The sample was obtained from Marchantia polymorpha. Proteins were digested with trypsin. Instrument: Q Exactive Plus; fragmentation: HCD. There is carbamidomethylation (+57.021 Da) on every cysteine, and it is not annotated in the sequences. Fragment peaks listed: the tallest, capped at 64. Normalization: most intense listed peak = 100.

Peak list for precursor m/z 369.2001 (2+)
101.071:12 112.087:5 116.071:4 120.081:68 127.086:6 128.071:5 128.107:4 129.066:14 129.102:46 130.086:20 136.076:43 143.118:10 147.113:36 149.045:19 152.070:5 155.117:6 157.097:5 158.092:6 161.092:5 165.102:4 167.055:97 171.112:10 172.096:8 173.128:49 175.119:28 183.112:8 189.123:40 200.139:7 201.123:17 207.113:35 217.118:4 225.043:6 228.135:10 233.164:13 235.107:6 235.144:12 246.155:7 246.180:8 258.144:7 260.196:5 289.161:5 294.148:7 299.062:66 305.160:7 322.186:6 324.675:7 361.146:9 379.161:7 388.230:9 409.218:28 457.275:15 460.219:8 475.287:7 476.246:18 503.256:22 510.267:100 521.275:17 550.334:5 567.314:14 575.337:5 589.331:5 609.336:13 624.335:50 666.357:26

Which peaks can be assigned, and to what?
a2 at 101.071, R-NH3 immonium at 112.087, F immonium at 120.081, b2 at 129.066, y1-NH3 at 158.092, y1 at 175.119, a3 at 200.139, b3 at 228.135, internal GVT at 258.144, y2-NH3 at 305.160, y2 at 322.186, y6-H2O^2 at 324.675, y3 at 409.218, y4 at 510.267, y5 at 609.336, y6 at 666.357

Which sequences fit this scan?
AGVTSFR
P(correct): 0.99
Lower-ranked matches: none close

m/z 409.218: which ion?
The peak at m/z 409.218 is assigned to y3, which represents the last 3 residues (SFR), charge 1+.